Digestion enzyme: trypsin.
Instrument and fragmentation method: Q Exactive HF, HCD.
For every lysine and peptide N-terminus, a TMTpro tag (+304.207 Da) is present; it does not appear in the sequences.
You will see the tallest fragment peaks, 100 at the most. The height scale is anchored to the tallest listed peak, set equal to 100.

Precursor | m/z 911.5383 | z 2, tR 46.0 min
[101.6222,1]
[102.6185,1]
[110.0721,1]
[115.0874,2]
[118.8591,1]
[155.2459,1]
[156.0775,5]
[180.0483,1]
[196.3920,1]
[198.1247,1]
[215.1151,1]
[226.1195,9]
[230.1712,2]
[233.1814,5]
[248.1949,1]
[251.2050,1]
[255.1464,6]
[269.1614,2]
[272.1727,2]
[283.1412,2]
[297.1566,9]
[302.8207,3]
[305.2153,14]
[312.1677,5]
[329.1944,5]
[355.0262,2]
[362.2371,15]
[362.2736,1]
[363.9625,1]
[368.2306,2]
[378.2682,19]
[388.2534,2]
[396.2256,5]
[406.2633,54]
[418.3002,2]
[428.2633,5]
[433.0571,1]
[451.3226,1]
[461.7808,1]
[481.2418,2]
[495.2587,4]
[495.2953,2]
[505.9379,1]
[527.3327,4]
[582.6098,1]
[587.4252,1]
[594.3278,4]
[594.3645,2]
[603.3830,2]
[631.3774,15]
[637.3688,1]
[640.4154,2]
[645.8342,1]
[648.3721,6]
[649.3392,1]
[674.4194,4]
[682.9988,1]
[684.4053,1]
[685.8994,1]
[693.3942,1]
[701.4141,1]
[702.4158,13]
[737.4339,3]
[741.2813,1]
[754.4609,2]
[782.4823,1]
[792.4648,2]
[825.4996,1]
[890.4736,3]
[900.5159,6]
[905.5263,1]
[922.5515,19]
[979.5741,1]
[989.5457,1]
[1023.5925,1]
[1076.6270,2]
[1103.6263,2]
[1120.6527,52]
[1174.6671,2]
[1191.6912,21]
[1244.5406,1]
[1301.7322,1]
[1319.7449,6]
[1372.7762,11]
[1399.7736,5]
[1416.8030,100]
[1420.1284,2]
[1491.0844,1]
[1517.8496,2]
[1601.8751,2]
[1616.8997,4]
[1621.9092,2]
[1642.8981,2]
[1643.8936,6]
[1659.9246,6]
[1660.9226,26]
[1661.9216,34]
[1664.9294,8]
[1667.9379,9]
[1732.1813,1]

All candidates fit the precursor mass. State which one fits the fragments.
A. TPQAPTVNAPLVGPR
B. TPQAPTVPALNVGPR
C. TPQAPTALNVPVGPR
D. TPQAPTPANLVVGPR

Chosen: D (TPQAPTPANLVVGPR). How many b and y ions match? 14 for A, 14 for B, 14 for C and 18 for D.

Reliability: almost certain, 99%
Peak assignments: 198.1247 -> int. PQ-CO, 226.1195 -> int. PQ, 255.1464 -> y2-NH3, 272.1727 -> y2, 283.1412 -> int. PAN, 297.1566 -> int. PQA, 305.2153 -> tag ion, 312.1677 -> y3-NH3, 329.1944 -> y3, 378.2682 -> a1, 396.2256 -> int. PANL, 406.2633 -> b1, 428.2633 -> y4, 461.7808 -> y9 2+, 481.2418 -> int. PTPAN, 495.2587 -> int. PQAPT, 495.2953 -> int. PANLV, 527.3327 -> y5, 594.3278 -> int. PTPANL, 594.3645 -> int. PANLVV, 603.3830 -> a3, 631.3774 -> b3, 640.4154 -> y6, 674.4194 -> a4, 684.4053 -> b4-H2O, 702.4158 -> b4, 737.4339 -> y7-NH3, 754.4609 -> y7, 825.4996 -> y8, 900.5159 -> b6, 905.5263 -> y9-NH3, 922.5515 -> y9, 1023.5925 -> y10, 1103.6263 -> y11-NH3, 1120.6527 -> y11, 1174.6671 -> y12-NH3, 1191.6912 -> y12, 1301.7322 -> y13-H2O, 1319.7449 -> y13, 1399.7736 -> y14-NH3, 1416.8030 -> y14